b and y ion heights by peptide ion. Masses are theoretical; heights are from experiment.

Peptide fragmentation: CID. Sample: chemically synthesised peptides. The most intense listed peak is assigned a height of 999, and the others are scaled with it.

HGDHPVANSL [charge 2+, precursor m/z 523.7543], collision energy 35
195.09 40 b_2
219.13 110 y_2
310.11 80 b_3
322.15 100 b_6^2
333.18 110 y_3
357.67 200 b_7^2
369.20 60 y_7^2
404.21 80 y_4
414.69 849 b_8^2
426.71 70 y_8^2
447.17 549 b_4
458.21 999 b_9^2
503.28 50 y_5
600.34 450 y_6
643.29 579 b_6
714.33 410 b_7
737.39 60 y_7
828.37 190 b_8
852.42 20 y_8
909.44 30 y_9
915.41 60 b_9

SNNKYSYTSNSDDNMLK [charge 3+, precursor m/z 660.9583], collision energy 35
202.08 55 b_2
260.20 166 y_2
316.13 28 b_3
391.24 83 y_3
411.69 55 y_7^2
429.19 111 b_7^2
444.22 139 b_4
468.71 166 y_8^2
479.72 500 b_8^2
505.28 500 y_4
512.22 472 y_9^2
523.23 333 b_9^2
562.75 527 y_10^2
580.25 666 b_10^2
607.28 250 b_5
620.31 305 y_5
623.77 943 b_11^2
644.28 527 y_11^2
681.28 139 b_12^2
687.80 83 y_12^2
694.32 222 b_6
735.33 805 y_6
738.80 139 b_13^2
769.33 111 y_13^2
795.82 83 b_14^2
822.37 999 y_7
833.37 83 y_14^2
857.38 583 b_7
861.34 333 b_15^2
890.40 250 y_15^2
917.88 833 b_16^2
936.41 805 y_8
958.43 555 b_8
1023.44 500 y_9
1045.46 222 b_9
1124.49 111 y_10

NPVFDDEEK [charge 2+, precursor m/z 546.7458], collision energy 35
212.10 110 b_2
276.16 90 y_2
311.17 280 b_3
405.20 40 y_3
441.20 180 y_7^2
458.24 60 b_4
489.72 639 y_8^2
520.22 130 y_4
573.27 30 b_5
635.25 320 y_5
688.29 40 b_6
782.32 999 y_6
817.34 90 b_7
881.39 260 y_7
946.38 30 b_8
978.44 10 y_8

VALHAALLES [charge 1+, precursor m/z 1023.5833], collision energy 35
421.26 30 b_4
492.29 70 b_5
563.33 150 b_6
676.41 450 b_7
740.39 50 y_7
789.50 709 b_8
853.48 30 y_8
918.54 999 b_9

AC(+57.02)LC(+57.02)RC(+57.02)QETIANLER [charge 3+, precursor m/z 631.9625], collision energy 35
232.08 100 b_2
304.16 50 y_2
345.16 40 b_3
358.21 20 y_6^2
408.73 30 y_7^2
411.16 20 b_6^2
417.25 60 y_3
473.25 10 y_8^2
475.19 110 b_7^2
505.19 40 b_4
531.29 390 y_4
537.28 30 y_9^2
539.71 410 b_8^2
590.24 440 b_9^2
602.33 999 y_5
617.30 70 y_10^2
646.78 270 b_10^2
661.29 50 b_5
682.30 170 b_11^2
695.35 100 y_11^2
715.41 290 y_6
739.32 50 b_12^2
775.36 280 y_12^2
795.86 100 b_13^2
816.46 320 y_7
821.32 50 b_6
831.91 639 y_13^2
860.38 50 b_14^2
945.50 80 y_8
949.38 40 b_7
1078.42 30 b_8
1179.47 20 b_9

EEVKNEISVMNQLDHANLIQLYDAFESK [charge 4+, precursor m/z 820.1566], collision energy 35
363.19 30 y_3
486.74 30 y_8^2
510.26 60 y_4
550.77 60 y_9^2
581.29 70 y_5
607.31 30 y_10^2
651.31 100 b_17^3
689.01 699 b_18^3
696.32 180 y_6
707.02 10 y_18^3
720.87 50 y_12^2
726.70 410 b_19^3
729.34 10 b_6
750.70 10 y_19^3
769.39 80 b_20^3
807.08 300 b_21^3
842.43 20 b_7
850.43 10 y_22^3
859.38 509 y_7
861.44 110 b_22^3
882.43 10 y_15^2
899.78 40 b_23^3
919.44 30 b_16^2
923.46 100 b_24^3
929.46 10 b_8
938.98 10 y_16^2
972.47 290 y_8
974.16 40 y_25^3
976.46 360 b_17^2
1003.00 10 y_17^2
1007.18 30 y_26^3
1015.49 140 b_26^3
1028.53 20 b_9
1033.00 999 b_18^2
1044.50 50 b_27^3
1060.03 10 y_18^2
1089.55 440 b_19^2
1100.53 360 y_9
1153.58 240 b_20^2
1210.12 50 b_21^2
1213.61 20 y_10
1384.68 20 b_24^2

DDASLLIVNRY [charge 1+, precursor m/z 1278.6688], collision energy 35
615.30 20 b_6
728.38 10 b_7
890.55 10 y_7
977.58 20 y_8
1048.61 999 y_9
1097.59 50 b_10
1163.64 420 y_10

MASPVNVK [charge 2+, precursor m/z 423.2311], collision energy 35
203.08 384 b_2
278.68 31 y_5^2
290.12 138 b_3
322.19 138 y_6^2
360.22 15 y_3
459.29 31 y_4
556.35 369 y_5
643.38 999 y_6
714.41 292 y_7

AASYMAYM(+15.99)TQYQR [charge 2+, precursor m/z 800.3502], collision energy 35
303.18 190 y_2
393.18 40 b_4
466.24 719 y_3
524.22 210 b_5
594.30 350 y_4
595.25 300 b_6
604.27 20 y_9^2
685.80 230 y_10^2
695.35 659 y_5
729.31 280 y_11^2
758.32 190 b_7
764.83 20 y_12^2
842.38 569 y_6
905.35 280 b_8
1005.45 999 y_7
1006.40 470 b_9
1076.48 909 y_8
1134.46 430 b_10
1207.52 410 y_9
1297.52 240 b_11
1370.59 40 y_10
1425.58 200 b_12

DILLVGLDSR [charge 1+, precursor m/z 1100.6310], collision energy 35
342.20 20 b_3
455.29 30 b_4
547.28 20 y_5
554.35 20 b_5
611.38 40 b_6
646.35 20 y_6
724.46 30 b_7
759.44 40 y_7
872.52 50 y_8
985.60 999 y_9

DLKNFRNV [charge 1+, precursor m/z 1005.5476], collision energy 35
471.26 10 b_4
535.30 20 y_4
618.32 20 b_5
649.34 20 y_5
774.43 120 b_6
777.44 30 y_6
888.47 70 b_7
890.52 999 y_7